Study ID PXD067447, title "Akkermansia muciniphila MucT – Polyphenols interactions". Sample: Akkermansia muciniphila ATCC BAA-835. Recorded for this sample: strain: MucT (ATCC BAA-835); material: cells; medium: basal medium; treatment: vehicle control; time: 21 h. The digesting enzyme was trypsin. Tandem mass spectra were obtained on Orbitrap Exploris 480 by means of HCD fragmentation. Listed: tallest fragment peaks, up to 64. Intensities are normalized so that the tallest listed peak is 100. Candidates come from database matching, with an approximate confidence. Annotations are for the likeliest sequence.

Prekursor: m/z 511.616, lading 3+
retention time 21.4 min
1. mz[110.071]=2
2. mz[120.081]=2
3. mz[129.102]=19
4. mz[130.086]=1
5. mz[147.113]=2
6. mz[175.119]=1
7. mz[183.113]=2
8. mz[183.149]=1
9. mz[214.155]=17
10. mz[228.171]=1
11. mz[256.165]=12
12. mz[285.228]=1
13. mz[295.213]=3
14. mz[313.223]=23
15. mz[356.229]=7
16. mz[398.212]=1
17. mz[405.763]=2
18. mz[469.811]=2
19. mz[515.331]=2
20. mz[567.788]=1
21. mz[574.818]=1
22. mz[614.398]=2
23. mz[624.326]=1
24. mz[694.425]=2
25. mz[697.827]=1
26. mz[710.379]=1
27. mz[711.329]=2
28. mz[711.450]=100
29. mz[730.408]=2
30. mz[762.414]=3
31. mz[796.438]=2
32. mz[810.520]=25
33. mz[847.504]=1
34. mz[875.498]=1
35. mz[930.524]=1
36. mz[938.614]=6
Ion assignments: 147.113 -> y1, 730.408 -> y6, 930.524 -> y8, 574.818 -> y10^2, 710.379 -> y13^2, 129.102 -> y1-18, 130.086 -> y1-17, 120.081 -> imm. F
Potential peptides:
1. IDGVFASLPDKDKK: highly likely, 90%
Modified residues: none | Theoretical neutral mass: 1531.8246 Da | Backbone bonds with an ion: 5 of 13 | Source protein: Uncharacterized protein (Amuc_0476, B2UNU4) | Protein positions: 110-123 | Protein's organism: Akkermansia muciniphila | Precursor neutral mass: 1531.826 Da | Residues whose order the peaks leave open: D2-V4, F5-A6, S7-L8, P9-K13